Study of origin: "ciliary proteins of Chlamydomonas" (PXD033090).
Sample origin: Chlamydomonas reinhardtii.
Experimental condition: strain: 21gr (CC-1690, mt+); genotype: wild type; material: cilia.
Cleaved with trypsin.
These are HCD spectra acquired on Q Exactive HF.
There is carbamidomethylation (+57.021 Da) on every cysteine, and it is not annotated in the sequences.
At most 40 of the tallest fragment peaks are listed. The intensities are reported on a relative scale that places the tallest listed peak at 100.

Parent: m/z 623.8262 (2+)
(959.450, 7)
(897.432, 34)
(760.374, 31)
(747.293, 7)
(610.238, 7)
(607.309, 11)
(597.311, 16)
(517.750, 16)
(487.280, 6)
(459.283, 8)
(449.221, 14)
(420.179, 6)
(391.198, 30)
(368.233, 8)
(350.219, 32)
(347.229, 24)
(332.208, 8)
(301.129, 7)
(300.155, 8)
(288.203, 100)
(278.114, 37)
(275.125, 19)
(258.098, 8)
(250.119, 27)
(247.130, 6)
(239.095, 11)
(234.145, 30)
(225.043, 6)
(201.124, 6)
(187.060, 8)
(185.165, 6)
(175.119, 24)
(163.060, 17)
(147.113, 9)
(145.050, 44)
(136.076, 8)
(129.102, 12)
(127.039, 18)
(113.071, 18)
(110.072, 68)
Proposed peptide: VLHHYHGDLR
Conf.: 99%
Error: +0.9 ppm
Intensity explained: 54%
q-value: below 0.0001
Source protein: Uncharacterized protein (CHLRE_02g091900v5, A0A2K3E1D8)
Protein positions: 875-884
Taxon: Chlamydomonas reinhardtii
Precursor neutral mass: 1245.638 Da
Order not shown by the fragments: V1-L2, H6-D8
Ions assigned:
110.07 → Imm-H
136.08 → Imm-Y
175.12 → y1
185.17 → a2
247.13 → internal HH-CO
275.13 → internal HH
288.20 → y2
301.13 → internal HY
332.21 → b3-H2O
350.22 → b3
449.22 → y7++
459.28 → a4
487.28 → b4
517.75 → y8++
597.31 → y5
760.37 → y6
897.43 → y7
959.45 → b8